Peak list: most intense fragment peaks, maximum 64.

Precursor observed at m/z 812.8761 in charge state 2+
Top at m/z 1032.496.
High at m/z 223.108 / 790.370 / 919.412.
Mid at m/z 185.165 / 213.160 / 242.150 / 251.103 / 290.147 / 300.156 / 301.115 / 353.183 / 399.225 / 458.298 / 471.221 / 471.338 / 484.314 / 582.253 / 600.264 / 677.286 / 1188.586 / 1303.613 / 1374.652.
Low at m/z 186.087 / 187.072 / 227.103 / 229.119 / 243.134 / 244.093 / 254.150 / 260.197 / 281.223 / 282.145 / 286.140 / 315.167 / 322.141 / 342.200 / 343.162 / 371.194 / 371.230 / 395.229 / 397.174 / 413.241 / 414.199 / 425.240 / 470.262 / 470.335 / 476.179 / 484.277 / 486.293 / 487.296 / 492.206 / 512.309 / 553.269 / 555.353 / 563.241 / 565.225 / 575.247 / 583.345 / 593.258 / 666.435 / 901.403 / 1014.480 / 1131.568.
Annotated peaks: y(2)+ +DR = 290.15 | y(4)+ +SD = 492.21 | y(5)+ +A = 563.24 | y(6)+ +N = 677.29 | y(7)+ +L = 790.37 | y(8)+ +E = 919.41 | y(9)+ +L = 1032.50 | y(10)+ +V = 1131.57 | y(11)+ +G = 1188.59 | y(12)+ +D = 1303.61 | y(13)+ +A = 1374.65 | b(2)+ +SY = 251.10 | b(3)+ +A = 322.14 | b(6)+ +DGV = 593.26 | y(8)-H2O+ = 901.40 | y(9)-H2O+ = 1014.48 | b(5)-H2O+ = 476.18 | b(6)-H2O+ = 575.25 | a(2)+ = 223.11 | int(VL-CO) = 185.17 | int(NA) = 186.09 | int(AD) = 187.07 | int(VL) = 213.16 | int(LE) = 243.13 | int(ADG) = 244.09 | int(VLE) = 342.20 | int(ADGV) = 343.16 | int(GVLE) = 399.23 | int(LELN) = 470.26
Candidates: {"SYADGVLELNASDDR": 0.99}
Mods: none | Monoisotopic mass: 1623.7376 Da | Precursor error: +0.0 ppm | Bonds covered: 11 of 14 | Protein: Replication factor C subunit 4 (RFC4, P40339) | Stretches of unproven order: S1-Y2, S12-D13, D14-R15

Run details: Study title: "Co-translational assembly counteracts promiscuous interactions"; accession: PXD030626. Species: Saccharomyces cerevisiae. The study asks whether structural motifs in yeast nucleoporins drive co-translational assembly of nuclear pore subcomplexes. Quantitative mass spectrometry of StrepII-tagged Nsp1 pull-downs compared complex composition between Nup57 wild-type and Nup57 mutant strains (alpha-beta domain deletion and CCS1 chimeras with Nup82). The proteins underwent trypsin digestion. The instrument used was Orbitrap Fusion Lumos. Multiply charged fragments may be listed at their singly charged m/z, since the data were charge-deconvoluted.